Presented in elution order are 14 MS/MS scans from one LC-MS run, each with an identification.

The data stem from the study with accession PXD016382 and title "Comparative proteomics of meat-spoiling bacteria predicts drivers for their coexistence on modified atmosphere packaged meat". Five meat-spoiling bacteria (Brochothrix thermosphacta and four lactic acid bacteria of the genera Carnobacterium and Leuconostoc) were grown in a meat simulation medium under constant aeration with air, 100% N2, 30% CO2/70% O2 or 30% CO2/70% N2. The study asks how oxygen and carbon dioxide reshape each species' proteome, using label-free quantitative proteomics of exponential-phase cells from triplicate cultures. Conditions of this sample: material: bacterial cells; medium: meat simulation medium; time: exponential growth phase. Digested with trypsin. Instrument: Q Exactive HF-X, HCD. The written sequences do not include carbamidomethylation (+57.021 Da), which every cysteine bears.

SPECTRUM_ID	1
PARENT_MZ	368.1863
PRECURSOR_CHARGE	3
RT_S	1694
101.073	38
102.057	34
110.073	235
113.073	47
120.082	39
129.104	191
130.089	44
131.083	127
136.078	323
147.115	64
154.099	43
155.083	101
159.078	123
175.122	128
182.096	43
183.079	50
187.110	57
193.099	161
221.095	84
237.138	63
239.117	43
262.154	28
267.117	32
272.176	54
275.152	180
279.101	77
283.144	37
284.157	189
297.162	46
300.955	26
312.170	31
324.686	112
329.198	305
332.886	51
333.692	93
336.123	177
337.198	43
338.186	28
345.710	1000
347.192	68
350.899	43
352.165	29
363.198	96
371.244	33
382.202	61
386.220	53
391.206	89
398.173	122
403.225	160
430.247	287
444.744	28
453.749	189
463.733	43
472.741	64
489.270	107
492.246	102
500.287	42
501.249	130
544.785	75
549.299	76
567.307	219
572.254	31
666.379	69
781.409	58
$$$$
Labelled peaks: {"175.122": "y1", "329.198": "y3", "430.247": "y4", "567.307": "y5", "284.157": "y5++", "666.379": "y6", "333.692": "y6++", "781.409": "y7", "391.206": "y7++", "472.741": "y8++", "501.249": "y9++", "159.078": "b2", "312.170": "y3-NH3", "549.299": "y5-H2O", "275.152": "y5-H2O++", "324.686": "y6-H2O++", "382.202": "y7-H2O++", "463.733": "y8-H2O++", "492.246": "y9-H2O++", "131.083": "a2", "155.083": "int(PG)", "193.099": "int(GY-CO)", "221.095": "int(GY)", "237.138": "int(VH)", "239.117": "int(HT)", "279.101": "int(YD)", "336.123": "int(GYD)", "338.186": "int(VHT)", "352.165": "int(DVH)", "110.073": "imm(H)", "136.078": "imm(Y)"}
Shortlist: {"TGYDVHTPGR": "almost certain"}
Bond coverage: 8 of 9 | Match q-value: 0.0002 | Protein: Tagatose 1,6-diphosphate aldolase (lacD, A0AAW9JLI2) | Position in protein: 98-107 | Residues whose order the peaks leave open: P8-G9

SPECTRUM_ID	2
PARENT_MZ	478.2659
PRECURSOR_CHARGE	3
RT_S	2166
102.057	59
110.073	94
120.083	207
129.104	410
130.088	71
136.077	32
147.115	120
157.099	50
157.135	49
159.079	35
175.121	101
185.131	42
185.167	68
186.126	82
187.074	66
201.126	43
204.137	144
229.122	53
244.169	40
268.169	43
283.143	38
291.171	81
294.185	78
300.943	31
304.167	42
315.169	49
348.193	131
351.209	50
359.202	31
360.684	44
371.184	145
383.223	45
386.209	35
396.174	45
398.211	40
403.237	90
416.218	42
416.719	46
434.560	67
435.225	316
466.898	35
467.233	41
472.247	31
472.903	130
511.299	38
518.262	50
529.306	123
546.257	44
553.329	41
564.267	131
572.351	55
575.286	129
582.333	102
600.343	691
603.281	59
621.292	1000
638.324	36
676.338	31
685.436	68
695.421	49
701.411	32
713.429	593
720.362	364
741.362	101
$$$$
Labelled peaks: {"147.115": "y1", "204.137": "y2", "291.171": "y3", "348.193": "y4", "435.225": "y5", "564.267": "y6", "621.292": "y7", "720.362": "y8", "360.684": "y8++", "186.126": "b2", "315.169": "b3", "416.218": "b4", "529.306": "b5", "600.343": "b6", "713.429": "b7", "129.104": "y1-H2O", "130.088": "y1-NH3", "546.257": "y6-H2O", "603.281": "y7-H2O", "398.211": "b4-H2O", "511.299": "b5-H2O", "582.333": "b6-H2O", "695.421": "b7-H2O", "572.351": "a6", "685.436": "a7", "157.099": "int(VG)", "157.135": "int(LA-CO)", "159.079": "int(GE-CO)", "185.131": "int(LA)", "187.074": "int(GE)", "102.057": "imm(E)"}
Shortlist: {"KGETLAIVGESGSGK": "almost certain"}
Bond coverage: 13 of 14 | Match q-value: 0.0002 | Residues whose order the peaks leave open: K1-G2

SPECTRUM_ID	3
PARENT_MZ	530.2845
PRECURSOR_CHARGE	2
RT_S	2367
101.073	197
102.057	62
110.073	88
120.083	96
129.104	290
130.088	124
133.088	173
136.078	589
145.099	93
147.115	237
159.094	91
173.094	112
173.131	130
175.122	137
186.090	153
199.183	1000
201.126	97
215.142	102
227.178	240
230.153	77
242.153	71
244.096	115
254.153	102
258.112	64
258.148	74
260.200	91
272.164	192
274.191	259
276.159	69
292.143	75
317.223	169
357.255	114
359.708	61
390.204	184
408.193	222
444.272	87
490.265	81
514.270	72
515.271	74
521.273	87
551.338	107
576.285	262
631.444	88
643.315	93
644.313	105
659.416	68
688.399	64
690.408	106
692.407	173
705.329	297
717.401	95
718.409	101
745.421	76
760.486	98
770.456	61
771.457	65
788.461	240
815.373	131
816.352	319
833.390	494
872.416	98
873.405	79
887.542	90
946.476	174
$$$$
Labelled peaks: {"147.115": "y1", "276.159": "y2", "390.204": "y3", "576.285": "y4", "705.329": "y5", "833.390": "y6", "946.476": "y7", "227.178": "b2", "129.104": "y1-H2O", "130.088": "y1-NH3", "258.148": "y2-H2O", "815.373": "y6-H2O", "408.193": "y6-H2O++", "199.183": "a2", "242.153": "int(LQ)", "244.096": "int(NE)", "258.112": "int(QE)", "101.073": "imm(Q)", "102.057": "imm(E)", "159.094": "imm(W)"}
Shortlist: {"LLQEWNEK": "almost certain"}
Bond coverage: 7 of 7 | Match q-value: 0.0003 | Residues whose order the peaks leave open: none

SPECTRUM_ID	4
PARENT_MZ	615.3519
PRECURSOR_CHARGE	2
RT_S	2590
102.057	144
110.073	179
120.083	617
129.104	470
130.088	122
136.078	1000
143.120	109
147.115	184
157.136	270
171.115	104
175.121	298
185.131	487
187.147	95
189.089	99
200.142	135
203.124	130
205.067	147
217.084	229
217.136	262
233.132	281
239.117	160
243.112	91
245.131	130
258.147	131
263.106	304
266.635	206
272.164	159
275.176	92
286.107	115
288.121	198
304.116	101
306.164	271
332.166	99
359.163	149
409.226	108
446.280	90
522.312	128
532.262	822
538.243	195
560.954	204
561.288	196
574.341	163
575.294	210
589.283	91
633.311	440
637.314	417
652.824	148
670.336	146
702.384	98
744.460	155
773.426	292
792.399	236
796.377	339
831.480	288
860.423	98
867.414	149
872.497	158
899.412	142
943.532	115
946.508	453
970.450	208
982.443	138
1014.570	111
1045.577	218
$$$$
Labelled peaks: {"175.121": "y1", "446.280": "y4", "574.341": "y5", "831.480": "y8", "946.508": "y9", "1045.577": "y10", "185.131": "b2", "157.136": "a2"}
Shortlist: {"LAVDSGIQTGLR": "almost certain"}
Bond coverage: 6 of 11 | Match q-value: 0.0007 | Protein: FAD-dependent oxidoreductase (RAK27_05870, A0AAW9JRE2) | Position in protein: 248-259 | Residues whose order the peaks leave open: L1-A2, S5-I7, T9-L11

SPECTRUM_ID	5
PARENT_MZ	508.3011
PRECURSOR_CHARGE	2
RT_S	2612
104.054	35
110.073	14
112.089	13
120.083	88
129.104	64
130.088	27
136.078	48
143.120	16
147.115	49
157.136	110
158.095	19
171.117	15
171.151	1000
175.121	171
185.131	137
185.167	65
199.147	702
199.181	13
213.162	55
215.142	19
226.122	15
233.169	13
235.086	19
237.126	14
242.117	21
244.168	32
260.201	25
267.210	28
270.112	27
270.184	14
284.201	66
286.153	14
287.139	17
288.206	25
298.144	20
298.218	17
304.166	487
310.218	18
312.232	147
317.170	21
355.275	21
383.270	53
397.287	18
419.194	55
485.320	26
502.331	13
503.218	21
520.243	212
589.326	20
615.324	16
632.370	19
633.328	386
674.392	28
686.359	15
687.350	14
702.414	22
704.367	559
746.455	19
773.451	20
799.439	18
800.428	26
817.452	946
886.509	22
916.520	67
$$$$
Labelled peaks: {"175.121": "y1", "304.166": "y2", "419.194": "y3", "520.243": "y4", "633.328": "y5", "317.170": "y5++", "704.367": "y6", "817.452": "y7", "916.520": "y8", "199.147": "b2", "312.232": "b3", "383.270": "b4", "158.095": "y1-NH3", "286.153": "y2-H2O", "287.139": "y2-NH3", "503.218": "y4-NH3", "686.359": "y6-H2O", "799.439": "y7-H2O", "800.428": "y7-NH3", "171.151": "a2", "355.275": "a4", "157.136": "int(LA-CO)", "185.131": "int(LA)", "185.167": "int(VL-CO)", "213.162": "int(VL)", "215.142": "int(LT)", "284.201": "int(VLA)", "298.218": "int(LAL)", "397.287": "int(VLAL)", "112.089": "imm(R-NH3)"}
Shortlist: {"VVLALTDER": "almost certain"}
Bond coverage: 8 of 8 | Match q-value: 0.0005 | Protein: ABC transporter ATP-binding protein (RAK27_04430, A0AAW9JQN3) | Position in protein: 192-200 | Residues whose order the peaks leave open: none

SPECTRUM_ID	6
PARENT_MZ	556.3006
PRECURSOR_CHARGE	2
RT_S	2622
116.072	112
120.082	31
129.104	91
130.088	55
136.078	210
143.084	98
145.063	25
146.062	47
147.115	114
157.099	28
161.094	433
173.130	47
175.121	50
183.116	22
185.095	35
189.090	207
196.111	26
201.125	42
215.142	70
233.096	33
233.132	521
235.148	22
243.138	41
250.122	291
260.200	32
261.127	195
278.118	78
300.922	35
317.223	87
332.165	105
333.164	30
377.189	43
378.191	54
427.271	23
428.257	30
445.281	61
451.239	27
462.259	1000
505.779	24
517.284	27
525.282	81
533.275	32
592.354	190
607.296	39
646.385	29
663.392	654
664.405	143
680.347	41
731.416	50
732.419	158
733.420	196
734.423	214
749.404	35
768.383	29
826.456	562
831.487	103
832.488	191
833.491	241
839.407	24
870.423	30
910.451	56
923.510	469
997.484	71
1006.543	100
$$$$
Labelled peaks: {"147.115": "y1", "260.200": "y2", "317.223": "y3", "445.281": "y4", "592.354": "y5", "663.392": "y6", "826.456": "y7", "923.510": "y8", "462.259": "y8++", "505.779": "y9++", "189.090": "b2", "129.104": "y1-H2O", "130.088": "y1-NH3", "427.271": "y4-H2O", "428.257": "y4-NH3", "161.094": "a2", "157.099": "int(SP-CO)", "185.095": "int(SP)", "233.132": "int(PY-CO)", "261.127": "int(PY)", "332.165": "int(PYA)", "607.296": "int(PYAFQ)", "120.082": "imm(F)", "136.078": "imm(Y)"}
Shortlist: {"TSPYAFQGLK": "almost certain"}
Bond coverage: 9 of 9 | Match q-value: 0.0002 | Protein: 3-deoxy-7-phosphoheptulonate synthase (aroF, A0AAW9JVY2) | Position in protein: 134-143 | Residues whose order the peaks leave open: none

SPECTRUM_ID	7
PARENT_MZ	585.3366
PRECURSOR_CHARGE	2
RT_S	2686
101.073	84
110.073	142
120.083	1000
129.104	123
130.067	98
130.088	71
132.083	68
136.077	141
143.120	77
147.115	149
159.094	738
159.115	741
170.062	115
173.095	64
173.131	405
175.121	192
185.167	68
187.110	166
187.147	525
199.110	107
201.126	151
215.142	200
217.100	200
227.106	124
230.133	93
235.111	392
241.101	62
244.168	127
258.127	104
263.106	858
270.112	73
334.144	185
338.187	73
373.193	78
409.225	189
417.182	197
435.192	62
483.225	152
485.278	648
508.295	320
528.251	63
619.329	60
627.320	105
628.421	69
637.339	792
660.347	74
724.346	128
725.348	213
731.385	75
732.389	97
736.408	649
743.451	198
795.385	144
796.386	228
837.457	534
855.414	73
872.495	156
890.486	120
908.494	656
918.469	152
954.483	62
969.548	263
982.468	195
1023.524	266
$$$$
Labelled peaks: {"175.121": "y1", "628.421": "y5", "743.451": "y6", "872.495": "y7", "969.548": "y8", "485.278": "y8++", "201.126": "b2", "173.131": "a2", "101.073": "imm(Q)"}
Shortlist: {"SLPEDQIVIR": "highly likely"}
Bond coverage: 5 of 9 | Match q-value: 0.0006 | Protein: 4-diphosphocytidyl-2-C-methyl-D-erythritol kinase (ispE, A0AAW9JT63) | Position in protein: 45-54 | Residues whose order the peaks leave open: S1-L2, Q6-I9
Probably mixed in: FDATVEVAYR (2+), giving b2 263.106, b3 334.144, y2 338.187, y3 409.225, b4 435.192, y4 508.295, y5 637.339, y6 736.408, y7 837.457, y8 908.494, y9 1023.524

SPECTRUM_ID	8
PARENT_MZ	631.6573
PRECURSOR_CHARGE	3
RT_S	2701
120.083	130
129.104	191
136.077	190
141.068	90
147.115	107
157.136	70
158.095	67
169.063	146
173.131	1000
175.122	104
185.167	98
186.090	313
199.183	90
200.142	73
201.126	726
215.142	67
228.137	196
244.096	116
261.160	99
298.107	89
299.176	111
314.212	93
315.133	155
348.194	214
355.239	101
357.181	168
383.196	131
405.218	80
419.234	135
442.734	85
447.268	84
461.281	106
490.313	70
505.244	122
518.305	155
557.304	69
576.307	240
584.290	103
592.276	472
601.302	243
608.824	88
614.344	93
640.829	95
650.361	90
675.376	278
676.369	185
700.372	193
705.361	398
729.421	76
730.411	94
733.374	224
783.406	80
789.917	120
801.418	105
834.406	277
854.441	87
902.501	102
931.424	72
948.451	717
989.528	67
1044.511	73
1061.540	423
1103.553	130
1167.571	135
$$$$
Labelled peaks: {"147.115": "y1", "1167.571": "y10", "584.290": "y10++", "640.829": "y11++", "733.374": "y13++", "789.917": "y14++", "854.441": "y15++", "186.090": "b2", "315.133": "b3", "129.104": "y1-H2O", "169.063": "b2-NH3", "298.107": "b3-NH3", "158.095": "a2"}
Shortlist: {"ANELNALSTAEM(ox)VEKEK": "highly likely"}
Bond coverage: 6 of 16 | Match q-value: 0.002 | Protein: Large ribosomal subunit protein uL29 (rpmC, A0AAW9K7R5) | Position in protein: 3-19 | Residues whose order the peaks leave open: A1-N2, N5-A6, S8-E16
Probably mixed in: TRDIDVTTSNLVDISNK (3+), giving y2 261.160, y3 348.194, y4 461.281, y5 576.307, b5 601.302, y6 675.376, b6 700.372, b7 801.418, y8 902.501, b10 1103.553

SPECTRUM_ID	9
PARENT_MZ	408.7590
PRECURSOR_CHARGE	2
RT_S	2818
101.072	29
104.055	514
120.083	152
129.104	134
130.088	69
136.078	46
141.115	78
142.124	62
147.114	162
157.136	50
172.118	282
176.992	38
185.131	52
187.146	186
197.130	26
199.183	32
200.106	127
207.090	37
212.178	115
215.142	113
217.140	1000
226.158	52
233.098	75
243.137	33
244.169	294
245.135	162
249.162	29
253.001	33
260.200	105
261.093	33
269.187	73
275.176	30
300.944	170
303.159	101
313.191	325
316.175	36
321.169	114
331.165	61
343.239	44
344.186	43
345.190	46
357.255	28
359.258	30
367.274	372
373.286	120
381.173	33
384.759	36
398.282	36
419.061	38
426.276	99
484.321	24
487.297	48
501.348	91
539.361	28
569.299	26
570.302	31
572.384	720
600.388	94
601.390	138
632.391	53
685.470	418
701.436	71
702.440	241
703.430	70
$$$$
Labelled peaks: {"147.114": "y1", "275.176": "y3", "501.348": "y5", "632.391": "y6", "703.430": "y7", "185.131": "b2", "316.175": "b3", "129.104": "y1-H2O", "130.088": "y1-NH3", "484.321": "y5-NH3", "157.136": "a2", "104.055": "imm(M)"}
Shortlist: {"LAMLLAGK": "highly likely"}
Bond coverage: 5 of 7 | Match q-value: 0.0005 | Residues whose order the peaks leave open: A6-G7

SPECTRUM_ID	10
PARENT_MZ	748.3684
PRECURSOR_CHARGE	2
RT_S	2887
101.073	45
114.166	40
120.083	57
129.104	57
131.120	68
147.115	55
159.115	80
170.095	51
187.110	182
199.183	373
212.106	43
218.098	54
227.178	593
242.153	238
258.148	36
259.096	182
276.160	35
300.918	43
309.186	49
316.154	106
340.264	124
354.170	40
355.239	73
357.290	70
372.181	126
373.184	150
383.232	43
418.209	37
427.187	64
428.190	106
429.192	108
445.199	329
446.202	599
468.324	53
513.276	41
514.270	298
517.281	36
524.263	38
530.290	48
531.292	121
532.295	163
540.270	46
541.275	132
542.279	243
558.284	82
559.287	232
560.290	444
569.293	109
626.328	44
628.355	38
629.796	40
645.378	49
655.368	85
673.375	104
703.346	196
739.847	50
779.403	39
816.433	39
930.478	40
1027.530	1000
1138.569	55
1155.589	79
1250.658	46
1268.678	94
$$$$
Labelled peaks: {"147.115": "y1", "276.160": "y2", "779.403": "y6", "258.148": "y2-H2O", "559.287": "y9-H2O++", "218.098": "a2", "739.847": "p-NH3++", "120.083": "imm(F)"}
Shortlist: {"NMDDLKNELFEK": "highly likely"}
Bond coverage: 3 of 11 | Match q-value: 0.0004 | Residues whose order the peaks leave open: N1-K6, N7-F10

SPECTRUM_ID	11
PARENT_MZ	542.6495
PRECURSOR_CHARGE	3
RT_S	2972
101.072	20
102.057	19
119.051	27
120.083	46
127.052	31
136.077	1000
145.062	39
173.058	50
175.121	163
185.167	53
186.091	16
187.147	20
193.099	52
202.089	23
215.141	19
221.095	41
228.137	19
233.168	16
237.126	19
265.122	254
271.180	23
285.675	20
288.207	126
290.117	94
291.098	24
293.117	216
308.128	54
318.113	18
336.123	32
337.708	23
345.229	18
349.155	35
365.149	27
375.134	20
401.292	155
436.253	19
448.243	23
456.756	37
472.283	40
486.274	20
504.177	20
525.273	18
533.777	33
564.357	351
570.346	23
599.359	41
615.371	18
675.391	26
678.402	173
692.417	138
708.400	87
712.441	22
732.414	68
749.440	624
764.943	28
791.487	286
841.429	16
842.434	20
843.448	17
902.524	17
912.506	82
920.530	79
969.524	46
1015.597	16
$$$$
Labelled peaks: {"472.283": "y4", "843.448": "y7", "486.274": "b4", "599.359": "b5", "712.441": "b6", "912.506": "b8", "456.756": "b8++", "448.243": "b8-NH3++", "102.057": "imm(E)"}
Shortlist: {"RISEILAEEIPVEK": "highly likely"}
Bond coverage: 6 of 13 | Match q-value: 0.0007 | Protein: Glycerol-3-phosphate dehydrogenase [NAD(P)+] (gpsA, A0AAW9K1S8) | Position in protein: 116-129 | Residues whose order the peaks leave open: R1-E4, E9-I10, P11-K14

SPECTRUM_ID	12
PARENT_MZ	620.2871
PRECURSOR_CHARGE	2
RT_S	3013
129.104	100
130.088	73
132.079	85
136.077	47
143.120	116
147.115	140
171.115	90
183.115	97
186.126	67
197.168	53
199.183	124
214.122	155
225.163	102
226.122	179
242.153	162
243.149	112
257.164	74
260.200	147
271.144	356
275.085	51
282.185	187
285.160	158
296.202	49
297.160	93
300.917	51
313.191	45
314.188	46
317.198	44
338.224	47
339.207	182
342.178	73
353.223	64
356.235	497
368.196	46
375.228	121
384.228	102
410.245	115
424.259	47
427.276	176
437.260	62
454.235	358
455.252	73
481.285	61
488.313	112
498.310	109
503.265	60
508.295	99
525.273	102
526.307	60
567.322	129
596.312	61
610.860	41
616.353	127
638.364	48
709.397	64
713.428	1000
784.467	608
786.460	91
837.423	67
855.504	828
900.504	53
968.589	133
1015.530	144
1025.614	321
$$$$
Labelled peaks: {"147.115": "y1", "837.423": "y6", "275.085": "b2", "130.088": "y1-NH3"}
Shortlist: {"NCQFDWLEK": "highly likely"}
Bond coverage: 3 of 8 | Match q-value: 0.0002 | Protein: Class I SAM-dependent rRNA methyltransferase (RAK27_01130, A0AAW9JY28) | Position in protein: 357-365 | Residues whose order the peaks leave open: N1-C2, F4-E8

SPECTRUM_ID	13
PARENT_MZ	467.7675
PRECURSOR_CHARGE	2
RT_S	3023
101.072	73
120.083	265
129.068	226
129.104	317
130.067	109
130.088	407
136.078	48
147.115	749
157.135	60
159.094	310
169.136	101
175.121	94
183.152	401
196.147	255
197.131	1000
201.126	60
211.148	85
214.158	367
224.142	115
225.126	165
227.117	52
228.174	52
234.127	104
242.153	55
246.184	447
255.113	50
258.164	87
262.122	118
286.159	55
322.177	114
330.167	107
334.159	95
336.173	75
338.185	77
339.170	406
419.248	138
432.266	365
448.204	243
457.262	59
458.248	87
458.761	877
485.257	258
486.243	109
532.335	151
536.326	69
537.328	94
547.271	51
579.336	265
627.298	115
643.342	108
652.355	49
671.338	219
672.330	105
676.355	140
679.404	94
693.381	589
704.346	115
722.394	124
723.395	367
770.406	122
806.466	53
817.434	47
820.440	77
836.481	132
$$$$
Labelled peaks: {"147.115": "y1", "246.184": "y2", "432.266": "y3", "579.336": "y4", "693.381": "y5", "806.466": "y6", "242.153": "b2", "129.104": "y1-H2O", "130.088": "y1-NH3", "228.174": "y2-H2O", "676.355": "y5-NH3", "224.142": "b2-H2O", "225.126": "b2-NH3", "338.185": "b3-H2O", "339.170": "b3-NH3", "485.257": "b4-H2O", "486.243": "b4-NH3", "671.338": "b5-H2O", "770.406": "b6-H2O", "101.072": "a1", "214.158": "a2", "458.761": "p-H2O++", "234.127": "int(NF-CO)", "258.164": "int(WV-CO)", "262.122": "int(NF)", "286.159": "int(WV)", "334.159": "int(FW)", "448.204": "int(NFW)", "547.271": "int(NFWV)", "120.083": "imm(F)", "159.094": "imm(W)"}
Shortlist: {"QINFWVK": "almost certain"}
Bond coverage: 6 of 6 | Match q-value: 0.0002 | Residues whose order the peaks leave open: none

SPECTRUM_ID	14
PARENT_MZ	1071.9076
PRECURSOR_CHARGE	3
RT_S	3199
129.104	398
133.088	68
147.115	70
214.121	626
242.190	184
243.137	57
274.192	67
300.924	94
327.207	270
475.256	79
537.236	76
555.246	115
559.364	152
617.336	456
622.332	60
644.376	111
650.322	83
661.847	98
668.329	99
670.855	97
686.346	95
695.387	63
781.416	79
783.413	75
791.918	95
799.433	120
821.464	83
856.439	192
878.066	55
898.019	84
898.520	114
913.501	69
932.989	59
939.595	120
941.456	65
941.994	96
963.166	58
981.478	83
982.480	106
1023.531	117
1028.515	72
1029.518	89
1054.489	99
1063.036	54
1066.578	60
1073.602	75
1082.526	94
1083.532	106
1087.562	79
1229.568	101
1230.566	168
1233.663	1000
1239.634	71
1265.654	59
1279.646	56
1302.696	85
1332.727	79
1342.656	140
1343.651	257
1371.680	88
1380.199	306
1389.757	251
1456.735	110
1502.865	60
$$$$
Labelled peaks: {"147.115": "y1", "559.364": "y5", "821.464": "y7", "1023.531": "y9", "1233.663": "y11", "617.336": "y11++", "1332.727": "y12", "1389.757": "y13", "695.387": "y13++", "1380.199": "y26++", "214.121": "b2", "327.207": "b3", "670.855": "b13++", "791.918": "b15++", "856.439": "b16++", "129.104": "y1-H2O", "242.190": "y2-H2O", "661.847": "b13-H2O++", "932.989": "b18-NH3++", "243.137": "int(LE)"}
Shortlist: {"VNIKPATDANSQTLEEIGVPISDFDKGNIK": "highly likely"}
Bond coverage: 13 of 29 | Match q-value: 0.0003 | Protein: NH(3)-dependent NAD(+) synthetase (nadE, A0AAW9K926) | Position in protein: 110-139 | Residues whose order the peaks leave open: V1-N2, P5-T13, L14-E15, P20-I21, S22-D23, F24-D25, K26-I29